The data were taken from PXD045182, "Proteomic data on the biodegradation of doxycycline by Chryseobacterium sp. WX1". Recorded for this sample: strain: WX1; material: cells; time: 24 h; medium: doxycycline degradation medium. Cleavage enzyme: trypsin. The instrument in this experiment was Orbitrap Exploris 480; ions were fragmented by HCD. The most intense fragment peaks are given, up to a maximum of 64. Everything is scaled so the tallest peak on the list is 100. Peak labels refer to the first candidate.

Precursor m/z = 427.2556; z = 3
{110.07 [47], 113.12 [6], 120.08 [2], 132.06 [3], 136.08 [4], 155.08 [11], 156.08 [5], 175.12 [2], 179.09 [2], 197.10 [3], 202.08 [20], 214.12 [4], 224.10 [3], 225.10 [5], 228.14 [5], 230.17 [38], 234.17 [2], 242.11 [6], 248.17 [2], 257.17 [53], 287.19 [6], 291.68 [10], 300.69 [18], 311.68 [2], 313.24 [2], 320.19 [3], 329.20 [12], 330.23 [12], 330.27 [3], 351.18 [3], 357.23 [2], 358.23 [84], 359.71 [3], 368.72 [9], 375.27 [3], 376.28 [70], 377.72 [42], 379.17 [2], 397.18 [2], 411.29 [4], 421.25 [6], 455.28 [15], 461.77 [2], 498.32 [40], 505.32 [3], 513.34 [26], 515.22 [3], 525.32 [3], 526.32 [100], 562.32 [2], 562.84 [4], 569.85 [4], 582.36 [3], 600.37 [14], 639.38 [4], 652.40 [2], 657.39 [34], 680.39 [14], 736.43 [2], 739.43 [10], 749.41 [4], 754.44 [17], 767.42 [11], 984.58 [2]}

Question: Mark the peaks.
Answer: y1 376.28, y2 513.34, y2++ 257.17, y3 600.37, y3++ 300.69, y4 657.39, y4++ 329.20, y5 754.44, y5++ 377.72, y7++ 461.77, b1 287.19, b2 358.23, b3 455.28, b4 526.32, b6 680.39, b7 767.42, y3-H2O 582.36, y3-H2O++ 291.68, y4-H2O 639.38, y4-H2O++ 320.19, y5-H2O 736.43, y5-H2O++ 368.72, b7-H2O 749.41, a2 330.23, a4 498.32, a6 652.40, a7 739.43, parent-H2O+++ 421.25, PG internal 155.08, SH-CO internal 197.10, PGS-H2O internal 224.10, SH internal 225.10, PGS internal 242.11, PGSH internal 379.17, immonium H 110.07, intact tag 230.17

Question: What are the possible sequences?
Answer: [+229.1629]-GAPAPGSHK[+229.1629]
Posterior probability: 0.99
Close rivals: n/a

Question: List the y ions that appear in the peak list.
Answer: y1, y2, y3, y4, y5 and y7.

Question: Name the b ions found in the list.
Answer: b1, b2, b3, b4, b6 and b7.

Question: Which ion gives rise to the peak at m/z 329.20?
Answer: m/z 329.20, ion y4++, the last 4 residues (GSHK), charge 2+.

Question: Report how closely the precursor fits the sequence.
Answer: Calculated m/z 427.2556 implies an error of 0.0 ppm.